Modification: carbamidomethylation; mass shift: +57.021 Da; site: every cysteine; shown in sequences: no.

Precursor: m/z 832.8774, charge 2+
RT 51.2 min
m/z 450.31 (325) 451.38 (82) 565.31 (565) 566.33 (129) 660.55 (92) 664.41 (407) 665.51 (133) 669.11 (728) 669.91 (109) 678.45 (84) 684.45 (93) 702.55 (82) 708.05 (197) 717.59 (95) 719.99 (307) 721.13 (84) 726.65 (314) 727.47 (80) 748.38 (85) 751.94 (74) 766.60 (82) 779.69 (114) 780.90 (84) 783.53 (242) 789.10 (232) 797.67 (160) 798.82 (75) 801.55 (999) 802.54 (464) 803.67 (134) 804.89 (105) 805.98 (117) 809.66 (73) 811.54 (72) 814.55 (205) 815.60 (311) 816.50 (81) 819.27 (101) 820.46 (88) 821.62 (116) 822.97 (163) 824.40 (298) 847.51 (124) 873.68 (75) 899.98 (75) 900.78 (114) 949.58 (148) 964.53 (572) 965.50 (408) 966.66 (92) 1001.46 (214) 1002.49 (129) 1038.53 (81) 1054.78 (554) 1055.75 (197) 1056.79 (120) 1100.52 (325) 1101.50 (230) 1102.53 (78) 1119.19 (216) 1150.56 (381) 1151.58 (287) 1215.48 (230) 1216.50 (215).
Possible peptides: {"VNDGEWYHVDFQR": 0.99}
Modifications: none; Theoretical neutral mass: 1663.7379 Da; Precursor error: +1.4 ppm; Share of listed intensity explained: 56%; Bonds covered: 8 of 12; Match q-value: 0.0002; Source protein: Neurexin-1 (Nrxn1, Q9CS84); Organism: Mus musculus; Measured neutral mass: 1663.740 Da
Fragment ions:
| m/z | ion |
|---|---|
| 801.55 | y6+ |
| 669.11 | y10++ |
| 964.53 | y7+ |
| 565.31 | y4+ |
| 802.54 | y6+ isotope |
| 965.50 | y7+ isotope |
| 664.41 | y5+ |
| 1150.56 | y8+ |
| 1100.52 | b9+ |
| 450.31 | y3+ |
| 726.65 | y11++ |
| 1151.58 | y8+ isotope |
| 783.53 | y12++ or y6-H2O+ |
| 1215.48 | b10+ |
| 1101.50 | b9+ isotope |
| 1216.50 | b10+ isotope |
| 1001.46 | b8+ |
| 665.51 | y5+ isotope |
| 566.33 | y4+ isotope |
| 1002.49 | b8+ isotope |
| 451.38 | y3+ isotope |

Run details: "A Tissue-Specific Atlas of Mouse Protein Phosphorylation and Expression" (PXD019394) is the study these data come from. Sample origin: Mus musculus. The sample: run type: fraction series; material: brain; extract: whole proteome, in-gel tryptic digest; fraction: 3. Proteins were proteolysed with trypsin. The instrument in this experiment was LTQ Orbitrap; ions were fragmented by CID. Fragment tolerance: 0.5 m/z.